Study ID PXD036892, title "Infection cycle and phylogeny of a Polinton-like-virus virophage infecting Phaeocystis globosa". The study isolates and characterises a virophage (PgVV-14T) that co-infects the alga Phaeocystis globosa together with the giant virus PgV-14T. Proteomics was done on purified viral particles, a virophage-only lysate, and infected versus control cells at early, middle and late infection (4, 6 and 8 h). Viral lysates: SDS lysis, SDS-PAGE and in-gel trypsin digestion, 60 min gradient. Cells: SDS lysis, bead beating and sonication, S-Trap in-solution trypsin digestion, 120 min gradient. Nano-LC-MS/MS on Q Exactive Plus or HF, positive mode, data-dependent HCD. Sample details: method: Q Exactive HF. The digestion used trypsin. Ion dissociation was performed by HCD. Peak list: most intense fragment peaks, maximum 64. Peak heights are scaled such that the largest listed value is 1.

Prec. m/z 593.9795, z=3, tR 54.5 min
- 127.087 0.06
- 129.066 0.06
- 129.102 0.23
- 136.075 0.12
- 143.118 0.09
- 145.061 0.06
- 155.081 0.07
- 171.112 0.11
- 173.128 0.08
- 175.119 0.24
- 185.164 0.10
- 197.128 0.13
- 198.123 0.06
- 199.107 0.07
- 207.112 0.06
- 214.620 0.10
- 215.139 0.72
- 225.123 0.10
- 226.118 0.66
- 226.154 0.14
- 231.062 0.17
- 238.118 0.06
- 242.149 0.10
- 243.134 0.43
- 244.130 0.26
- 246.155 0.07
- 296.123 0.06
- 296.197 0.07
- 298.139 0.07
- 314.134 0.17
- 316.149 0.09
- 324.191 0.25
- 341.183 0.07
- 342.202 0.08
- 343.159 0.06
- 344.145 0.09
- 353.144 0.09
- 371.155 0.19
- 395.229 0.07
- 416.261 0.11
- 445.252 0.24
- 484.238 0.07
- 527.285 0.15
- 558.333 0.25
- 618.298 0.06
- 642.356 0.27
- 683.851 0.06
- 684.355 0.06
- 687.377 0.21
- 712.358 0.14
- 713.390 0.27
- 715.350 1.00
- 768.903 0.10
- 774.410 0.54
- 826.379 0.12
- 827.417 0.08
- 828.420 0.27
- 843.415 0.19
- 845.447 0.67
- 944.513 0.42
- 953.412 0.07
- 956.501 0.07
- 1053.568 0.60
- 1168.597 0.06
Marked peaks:
145.061	b2
175.119	y1
226.118	b3-H2O
242.149	int. GAL
244.130	b3
296.123	int. PTD-H2O
298.139	int. APE
314.134	int. PTD
341.183	int. DPK
371.155	int. GPTD
416.261	y4
527.285	y10²⁺
642.356	y6
683.851	y13²⁺
684.355	y13²⁺ iso1
712.358	y14²⁺
713.390	y7
768.903	y15²⁺
828.420	y8
1053.568	y10
1168.597	y11
Top candidate: GSVLGPTDPKDAPEGALR - 99%
Modifications: none | Monoisotopic mass: 1778.9163 Da | Bond coverage: 11 of 17 | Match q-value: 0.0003
Probably co-isolated: EIVASEIAQAR/2 at m/z 593.83, with b2 243.134, y2 246.155, b3 342.202, y4 445.252, y5 558.333, y6 687.377, y7 774.410, y8 845.447, y9 944.513